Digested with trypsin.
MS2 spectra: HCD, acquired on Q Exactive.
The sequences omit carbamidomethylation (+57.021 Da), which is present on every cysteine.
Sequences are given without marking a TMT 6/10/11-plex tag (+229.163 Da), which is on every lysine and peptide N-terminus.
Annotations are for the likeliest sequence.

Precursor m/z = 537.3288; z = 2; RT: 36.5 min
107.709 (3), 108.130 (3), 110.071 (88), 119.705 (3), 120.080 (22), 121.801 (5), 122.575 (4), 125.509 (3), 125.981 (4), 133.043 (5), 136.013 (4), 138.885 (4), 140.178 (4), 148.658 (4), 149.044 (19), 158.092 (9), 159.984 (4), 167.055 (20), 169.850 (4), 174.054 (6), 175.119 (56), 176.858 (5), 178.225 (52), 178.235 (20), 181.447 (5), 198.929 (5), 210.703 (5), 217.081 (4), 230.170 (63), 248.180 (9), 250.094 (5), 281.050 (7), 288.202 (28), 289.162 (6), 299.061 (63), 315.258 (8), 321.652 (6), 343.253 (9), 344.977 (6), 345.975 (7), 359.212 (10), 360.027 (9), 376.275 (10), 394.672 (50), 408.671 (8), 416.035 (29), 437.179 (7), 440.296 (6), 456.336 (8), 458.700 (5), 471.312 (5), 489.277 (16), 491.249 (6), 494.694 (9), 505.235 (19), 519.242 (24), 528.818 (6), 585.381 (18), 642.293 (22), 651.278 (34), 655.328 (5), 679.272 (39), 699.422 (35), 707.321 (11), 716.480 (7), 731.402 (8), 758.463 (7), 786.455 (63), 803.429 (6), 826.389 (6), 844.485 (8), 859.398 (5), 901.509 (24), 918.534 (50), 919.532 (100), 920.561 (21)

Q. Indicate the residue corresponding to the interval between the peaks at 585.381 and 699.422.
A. Here the gap is 114.041, a match for asparagine (N) with its residue mass of 114.043.

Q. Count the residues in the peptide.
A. Residues: 7.

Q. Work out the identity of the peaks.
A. y1-NH3 (158.092); y1 (175.119); cleaved tag (230.170); y2 (288.202); a1 (315.258); b1 (343.253); b2 (456.336); y4 (489.277); prec-NH3²⁺ (528.818); b3 (585.381); b4 (699.422); y6 (731.402); a5 (758.463); b5 (786.455)

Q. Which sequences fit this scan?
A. ILENSIR
Estimated confidence: highly likely, 95%